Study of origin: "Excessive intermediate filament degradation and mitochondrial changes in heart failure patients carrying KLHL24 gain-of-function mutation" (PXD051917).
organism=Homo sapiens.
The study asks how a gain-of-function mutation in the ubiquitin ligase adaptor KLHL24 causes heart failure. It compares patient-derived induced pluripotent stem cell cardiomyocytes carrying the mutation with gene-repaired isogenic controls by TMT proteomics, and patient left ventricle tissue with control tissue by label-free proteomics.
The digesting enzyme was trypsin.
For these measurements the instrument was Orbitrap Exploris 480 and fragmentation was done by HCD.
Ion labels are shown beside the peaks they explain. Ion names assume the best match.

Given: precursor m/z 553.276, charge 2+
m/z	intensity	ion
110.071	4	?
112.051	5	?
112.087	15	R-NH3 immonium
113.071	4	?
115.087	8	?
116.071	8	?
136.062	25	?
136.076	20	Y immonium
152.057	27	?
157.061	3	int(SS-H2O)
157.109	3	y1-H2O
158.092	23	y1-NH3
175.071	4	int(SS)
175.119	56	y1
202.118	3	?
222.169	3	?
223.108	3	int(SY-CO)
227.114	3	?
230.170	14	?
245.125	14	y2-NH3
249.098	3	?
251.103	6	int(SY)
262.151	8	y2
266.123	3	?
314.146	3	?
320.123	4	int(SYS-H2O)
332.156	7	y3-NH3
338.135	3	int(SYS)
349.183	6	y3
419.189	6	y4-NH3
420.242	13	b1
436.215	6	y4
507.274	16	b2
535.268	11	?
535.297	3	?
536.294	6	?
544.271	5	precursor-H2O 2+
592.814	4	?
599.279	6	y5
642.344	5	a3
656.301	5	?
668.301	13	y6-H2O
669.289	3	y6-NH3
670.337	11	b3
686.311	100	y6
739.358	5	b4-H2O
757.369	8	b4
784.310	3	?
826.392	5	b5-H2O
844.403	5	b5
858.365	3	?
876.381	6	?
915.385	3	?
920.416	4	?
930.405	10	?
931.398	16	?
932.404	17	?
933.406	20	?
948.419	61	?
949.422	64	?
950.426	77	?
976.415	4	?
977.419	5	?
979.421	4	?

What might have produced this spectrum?
[TMTpro]-DSYSSSR
Confidence: confident, 99%
Lower-ranked matches: n/a

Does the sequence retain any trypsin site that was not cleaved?
No.

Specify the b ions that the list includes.
b1, b2, b3, b4 and b5.

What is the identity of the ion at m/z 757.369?
The peak at m/z 757.369 is b4: the first 4 residues (DSYS), charge 1+.

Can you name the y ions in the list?
y1, y2, y3, y4, y5 and y6.